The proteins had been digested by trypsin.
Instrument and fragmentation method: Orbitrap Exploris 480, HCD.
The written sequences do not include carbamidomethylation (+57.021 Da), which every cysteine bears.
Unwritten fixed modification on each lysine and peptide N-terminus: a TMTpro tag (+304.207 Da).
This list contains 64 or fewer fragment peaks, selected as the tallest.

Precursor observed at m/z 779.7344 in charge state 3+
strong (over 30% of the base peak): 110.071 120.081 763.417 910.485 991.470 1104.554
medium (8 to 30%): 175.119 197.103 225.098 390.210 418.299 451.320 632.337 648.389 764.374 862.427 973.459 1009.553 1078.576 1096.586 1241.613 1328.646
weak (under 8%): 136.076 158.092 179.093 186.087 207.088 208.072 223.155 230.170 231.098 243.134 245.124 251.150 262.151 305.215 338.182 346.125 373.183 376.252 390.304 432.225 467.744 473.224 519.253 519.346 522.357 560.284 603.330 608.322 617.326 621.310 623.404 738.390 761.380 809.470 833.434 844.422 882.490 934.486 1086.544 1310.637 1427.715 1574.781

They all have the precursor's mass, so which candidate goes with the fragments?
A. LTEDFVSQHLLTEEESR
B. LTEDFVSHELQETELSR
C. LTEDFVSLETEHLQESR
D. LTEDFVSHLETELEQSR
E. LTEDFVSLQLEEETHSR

D, peptide LTEDFVSHLETELEQSR. Matched b and y ions: 14 for A, 18 for B, 16 for C, 23 for D and 14 for E.

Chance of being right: 0.99
Fragment annotation: 175.119 (y1), 262.151 (y2), 390.210 (y3), 519.253 (y4), 632.337 (y5), 761.380 (y6), 862.427 (y7), 991.470 (y8), 1104.554 (y9), 1241.613 (y10), 621.310 (y10++), 1328.646 (y11), 1427.715 (y12), 1574.781 (y13), 418.299 (b1), 519.346 (b2), 648.389 (b3), 763.417 (b4), 910.485 (b5), 1009.553 (b6), 1096.586 (b7), 617.326 (b8++), 738.390 (b10++), 158.092 (y1-NH3), 245.124 (y2-NH3), 373.183 (y3-NH3), 844.422 (y7-H2O), 973.459 (y8-H2O), 1086.544 (y9-H2O), 1310.637 (y11-H2O), 1078.576 (b7-H2O), 608.322 (b8-H2O++), 390.304 (a1), 882.490 (a5), 197.103 (internal SH-CO), 207.088 (internal SH-H2O), 223.155 (internal HL-CO), 225.098 (internal SH), 231.098 (internal TE), 243.134 (internal LE), 251.150 (internal HL), 338.182 (internal SHL), 346.125 (internal TED), 473.224 (internal LETE), 110.071 (imm. H), 120.081 (imm. F), 305.215 (tag ion)